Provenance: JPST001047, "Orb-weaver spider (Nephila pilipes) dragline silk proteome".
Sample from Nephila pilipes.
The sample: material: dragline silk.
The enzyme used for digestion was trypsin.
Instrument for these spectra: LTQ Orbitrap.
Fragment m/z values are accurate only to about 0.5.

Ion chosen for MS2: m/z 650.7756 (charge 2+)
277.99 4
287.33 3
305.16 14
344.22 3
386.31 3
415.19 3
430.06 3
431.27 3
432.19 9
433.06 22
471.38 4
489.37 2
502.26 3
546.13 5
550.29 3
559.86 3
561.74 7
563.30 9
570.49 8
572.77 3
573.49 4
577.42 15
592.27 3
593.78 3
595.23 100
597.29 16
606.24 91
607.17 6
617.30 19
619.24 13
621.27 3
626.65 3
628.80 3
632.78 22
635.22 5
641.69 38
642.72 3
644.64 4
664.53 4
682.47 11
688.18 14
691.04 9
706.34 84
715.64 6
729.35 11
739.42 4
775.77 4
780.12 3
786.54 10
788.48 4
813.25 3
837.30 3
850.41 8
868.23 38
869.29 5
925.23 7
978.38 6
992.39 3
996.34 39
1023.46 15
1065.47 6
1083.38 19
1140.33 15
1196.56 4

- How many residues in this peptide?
  Number of residues: 15.

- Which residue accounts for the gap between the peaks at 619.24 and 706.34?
  The spacing comes out at 87.10. That corresponds to serine (S), residue mass 87.03.

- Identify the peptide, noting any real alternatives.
  GYGPGYSGEGASGAA
Conf.: high

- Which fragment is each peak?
  b3+	277.99
y4+	305.16
b5+	432.19
y6+	433.06
b6+	595.23
y8+	619.24
precursor-H2O++	641.69
y9-H2O+	688.18
y9+	706.34
b8+	739.42
b9-H2O+	850.41
b9+	868.23
b10+	925.23
b11-H2O+	978.38
b11+	996.34
y12+	1023.46
b12-H2O+	1065.47
b12+	1083.38
b13+	1140.33

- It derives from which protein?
  Major ampullate spidroin 3C variant 1 (MaSp3C1, A0A8X6USJ2), residues 413 to 427.

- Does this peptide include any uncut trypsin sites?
  Missed sites: 0.

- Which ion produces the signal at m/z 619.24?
  Assignment for m/z 619.24: y8+, i.e. the last 8 residues (GEGASGAA), charge 1+.

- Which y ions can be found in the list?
  y4, y6, y8, y9 and y12.